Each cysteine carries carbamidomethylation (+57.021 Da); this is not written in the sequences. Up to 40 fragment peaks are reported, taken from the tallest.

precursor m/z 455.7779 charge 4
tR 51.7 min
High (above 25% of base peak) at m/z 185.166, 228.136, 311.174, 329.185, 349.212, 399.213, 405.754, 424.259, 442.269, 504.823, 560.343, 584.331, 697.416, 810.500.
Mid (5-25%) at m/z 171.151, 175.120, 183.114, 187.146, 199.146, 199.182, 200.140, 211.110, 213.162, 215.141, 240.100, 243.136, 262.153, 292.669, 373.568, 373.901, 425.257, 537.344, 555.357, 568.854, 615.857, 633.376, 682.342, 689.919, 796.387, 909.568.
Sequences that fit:
- INTILEQVVILGKHSR - 99%
Modified residues: none; Molecular formula: C81H142N24O23; Calculated mass: 1819.0680 Da; Precursor mass error: +8.0 ppm; Bond coverage: 13 of 15; Protein match: Glutamate receptor 3 (GRIA3, P42263); Location: 226-241; Residues the ladder does not order: I1-N2, G12-K13
Assigned peaks: 175.120 (y1), 262.153 (y2), 399.213 (y3), 584.331 (y5), 292.669 (y5++), 697.416 (y6), 349.212 (y6++), 810.500 (y7), 405.754 (y7++), 909.568 (y8), 504.823 (y9++), 568.854 (y10++), 633.376 (y11++), 689.919 (y12++), 228.136 (b2), 329.185 (b3), 442.269 (b4), 555.357 (b5), 560.343 (y10-NH3++), 211.110 (b2-NH3), 311.174 (b3-H2O), 424.259 (b4-H2O), 537.344 (b5-H2O), 200.140 (a2), 171.151 (int(VV-CO)), 185.166 (int(VI-CO)), 187.146 (int(TI-CO)), 199.146 (int(VV)), 213.162 (int(VI)), 215.141 (int(TI)), 243.136 (int(LE))

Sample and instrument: The specimen is from Homo sapiens. The digesting enzyme was trypsin. Peptides were fragmented with HCD.